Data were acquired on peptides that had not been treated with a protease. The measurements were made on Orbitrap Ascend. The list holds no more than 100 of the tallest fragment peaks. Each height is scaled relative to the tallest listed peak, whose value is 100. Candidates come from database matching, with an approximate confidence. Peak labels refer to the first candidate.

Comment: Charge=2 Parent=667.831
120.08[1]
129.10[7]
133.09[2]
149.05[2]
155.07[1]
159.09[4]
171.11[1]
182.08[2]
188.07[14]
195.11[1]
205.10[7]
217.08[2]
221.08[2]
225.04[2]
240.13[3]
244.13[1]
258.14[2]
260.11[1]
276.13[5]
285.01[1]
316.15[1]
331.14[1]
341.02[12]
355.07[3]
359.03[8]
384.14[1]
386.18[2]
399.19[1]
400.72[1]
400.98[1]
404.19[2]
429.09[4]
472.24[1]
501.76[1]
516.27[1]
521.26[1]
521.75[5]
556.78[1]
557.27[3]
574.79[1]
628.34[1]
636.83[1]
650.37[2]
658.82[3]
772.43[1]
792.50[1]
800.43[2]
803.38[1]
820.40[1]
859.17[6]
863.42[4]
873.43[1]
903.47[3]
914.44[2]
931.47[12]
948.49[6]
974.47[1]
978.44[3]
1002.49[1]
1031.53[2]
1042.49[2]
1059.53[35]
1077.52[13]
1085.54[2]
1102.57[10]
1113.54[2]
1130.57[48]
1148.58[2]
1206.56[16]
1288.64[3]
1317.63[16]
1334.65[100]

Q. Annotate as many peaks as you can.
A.
205.10	y1 +W
276.13	y2 +A
404.19	y3 +Q
863.42	y7
978.44	y8 +D
1077.52	y9 +V
1206.56	y10 +E
258.14	b2 +KE
472.24	b4 +VD
628.34	b5 +R
800.43	b7 +TA
400.72	b7(2+)
931.47	b8 +M
1059.53	b9 +Q
1130.57	b10 +A
386.18	y3-18
240.13	b2-18
914.44	b8-17
1042.49	b9-17
521.26	b9-18(2+)
521.75	b9-17(2+)
1113.54	b10-17
556.78	b10-18(2+)
557.27	b10-17(2+)
772.43	a7
903.47	a8
1031.53	a9
1102.57	a10
658.82	p-18(2+)
1334.65	p
260.11	int MQ
331.14	int AMQ
159.09	immonium W

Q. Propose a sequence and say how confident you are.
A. {"KEVDRTAMQAW": "confident"}

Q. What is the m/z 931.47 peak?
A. That peak, m/z 931.47, is b8: the first 8 residues (KEVDRTAM), charge 1+.

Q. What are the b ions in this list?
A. b2, b4, b5, b7, b8, b9 and b10.